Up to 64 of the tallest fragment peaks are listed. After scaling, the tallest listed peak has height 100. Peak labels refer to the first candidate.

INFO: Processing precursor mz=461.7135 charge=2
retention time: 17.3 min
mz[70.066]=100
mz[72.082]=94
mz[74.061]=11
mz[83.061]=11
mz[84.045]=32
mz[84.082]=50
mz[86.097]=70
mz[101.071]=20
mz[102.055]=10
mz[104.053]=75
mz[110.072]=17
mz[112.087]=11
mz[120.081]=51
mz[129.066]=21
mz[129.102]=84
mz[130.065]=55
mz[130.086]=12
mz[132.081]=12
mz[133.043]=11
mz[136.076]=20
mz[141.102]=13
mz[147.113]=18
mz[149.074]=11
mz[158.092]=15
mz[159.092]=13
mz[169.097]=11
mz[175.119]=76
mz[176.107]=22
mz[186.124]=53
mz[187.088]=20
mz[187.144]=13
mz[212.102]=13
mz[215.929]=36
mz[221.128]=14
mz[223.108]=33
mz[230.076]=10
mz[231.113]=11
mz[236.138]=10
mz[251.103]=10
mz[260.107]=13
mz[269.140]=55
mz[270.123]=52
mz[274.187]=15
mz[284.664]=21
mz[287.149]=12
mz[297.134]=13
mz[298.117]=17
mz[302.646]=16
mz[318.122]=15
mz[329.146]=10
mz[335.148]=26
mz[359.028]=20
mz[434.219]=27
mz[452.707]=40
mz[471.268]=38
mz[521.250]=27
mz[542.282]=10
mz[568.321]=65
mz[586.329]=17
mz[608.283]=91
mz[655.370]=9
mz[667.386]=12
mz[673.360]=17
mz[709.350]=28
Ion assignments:
immonium V	72.08
immonium Q-NH3	84.05
a1	101.07
immonium R-NH3	112.09
immonium C(cam)	133.04
y1-NH3	158.09
immonium W	159.09
y1	175.12
a2	287.15
b2-H2O	297.13
b2-NH3	298.12
y2-NH3	318.12
y2	335.15
y3	434.22
p-H2O(2+)	452.71
y4	521.25
y5	608.28
Candidates:
1. QWSSVC[Carbamidomethyl]R | near certain
Elemental formula: C38H59N13O12S
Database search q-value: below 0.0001
Protein: Protein FAM98A (EmuJ_000433700, A0A068Y4J4)
Location: 188-194
Neutral mass: 921.412 Da

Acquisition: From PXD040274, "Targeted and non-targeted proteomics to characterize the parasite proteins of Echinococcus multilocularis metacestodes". The origin of the sample is Echinococcus multilocularis. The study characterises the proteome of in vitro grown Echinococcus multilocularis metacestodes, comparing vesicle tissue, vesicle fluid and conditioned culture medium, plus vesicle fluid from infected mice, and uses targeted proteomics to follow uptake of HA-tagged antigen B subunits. Sample conditions: material: metacestode vesicle tissue; method: nanoLC C18, Q Exactive, data-dependent label-free. enzyme=trypsin. Fragmentation used: HCD.